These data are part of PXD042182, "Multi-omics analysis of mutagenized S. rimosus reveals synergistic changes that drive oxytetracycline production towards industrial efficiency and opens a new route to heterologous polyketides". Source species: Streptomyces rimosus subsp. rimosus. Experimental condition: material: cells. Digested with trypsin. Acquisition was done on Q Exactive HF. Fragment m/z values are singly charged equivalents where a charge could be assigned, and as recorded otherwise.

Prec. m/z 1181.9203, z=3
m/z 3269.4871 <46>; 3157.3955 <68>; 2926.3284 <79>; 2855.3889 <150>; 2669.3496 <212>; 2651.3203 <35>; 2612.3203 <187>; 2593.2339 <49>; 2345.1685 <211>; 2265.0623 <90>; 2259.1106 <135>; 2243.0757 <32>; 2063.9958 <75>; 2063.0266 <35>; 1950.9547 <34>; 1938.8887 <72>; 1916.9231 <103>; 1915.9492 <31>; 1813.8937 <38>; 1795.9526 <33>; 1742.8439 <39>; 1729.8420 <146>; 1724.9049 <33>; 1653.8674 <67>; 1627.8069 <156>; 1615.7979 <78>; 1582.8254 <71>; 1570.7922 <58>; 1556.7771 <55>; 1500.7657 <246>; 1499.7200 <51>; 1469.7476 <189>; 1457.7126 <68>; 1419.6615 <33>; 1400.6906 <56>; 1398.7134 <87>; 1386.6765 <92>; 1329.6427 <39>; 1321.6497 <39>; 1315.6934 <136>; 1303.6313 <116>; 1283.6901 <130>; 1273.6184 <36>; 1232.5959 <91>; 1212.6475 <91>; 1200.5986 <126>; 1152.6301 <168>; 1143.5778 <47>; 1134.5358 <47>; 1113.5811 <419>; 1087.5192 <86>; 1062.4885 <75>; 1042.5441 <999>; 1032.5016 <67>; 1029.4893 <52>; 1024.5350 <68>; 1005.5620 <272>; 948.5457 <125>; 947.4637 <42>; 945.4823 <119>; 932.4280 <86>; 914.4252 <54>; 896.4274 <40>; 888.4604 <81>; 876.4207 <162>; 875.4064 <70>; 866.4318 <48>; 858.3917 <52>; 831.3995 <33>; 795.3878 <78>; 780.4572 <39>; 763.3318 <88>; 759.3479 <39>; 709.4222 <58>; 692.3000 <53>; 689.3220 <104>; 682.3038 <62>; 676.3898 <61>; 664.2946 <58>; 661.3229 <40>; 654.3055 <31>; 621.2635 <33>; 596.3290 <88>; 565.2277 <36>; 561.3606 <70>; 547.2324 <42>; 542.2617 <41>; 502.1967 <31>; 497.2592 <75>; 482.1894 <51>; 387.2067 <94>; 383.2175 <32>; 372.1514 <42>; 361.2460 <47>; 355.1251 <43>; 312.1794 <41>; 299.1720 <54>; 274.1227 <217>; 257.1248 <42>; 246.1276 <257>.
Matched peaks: 361.2460 y3 +LTK, 561.3606 y5 +TV, 676.3898 y6 +D, 888.4604 y8 +PD, 945.4823 y9 +G, 1042.5441 y10 +P, 1113.5811 y11 +A, 1212.6475 y12 +V, 1283.6901 y13 +A, 1398.7134 y14 +D, 1469.7476 y15 +A, 1582.8254 y16 +I, 1653.8674 y17 +A, 1724.9049 y18 +A, 1795.9526 y19 +A, 2345.1685 y24, 2612.3203 y27 +PGL, 2669.3496 y28 +G, 299.1720 b3 +GLQ, 542.2617 b5 +QD, 689.3220 b6 +F, 875.4064 b7 +W, 932.4280 b8 +G, 1029.4893 b9 +P, 387.2067 y7-H2O++, 1024.5350 y10-H2O, 2651.3203 y28-H2O, 858.3917 b7-NH3, 914.4252 b8-H2O, 2243.0757 b22-H2O, 257.1248 int. QQ, 372.1514 int. QQD, 482.1894 int. PGPDD, 621.2635 int. PADEHA
Best match: GLQQDFWGPGLPADEHAAAIADAVAPGPDDTVLTK - 0.99
Modified residues: none; Theoretical neutral mass: 3542.7318 Da; Error: +2.1 ppm; Explained intensity: 43%; Backbone bonds with an ion: 22 of 34; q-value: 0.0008; Protein: Isochorismatase (dhbB3, A0ABY3YYD0); Protein positions: 89-123; Protein's organism: Streptomyces rimosus; Order not shown by the fragments: G1-Q3, Q4-D5, G10-L11, P12-H16, P28-D29, T31-V32, L33-K35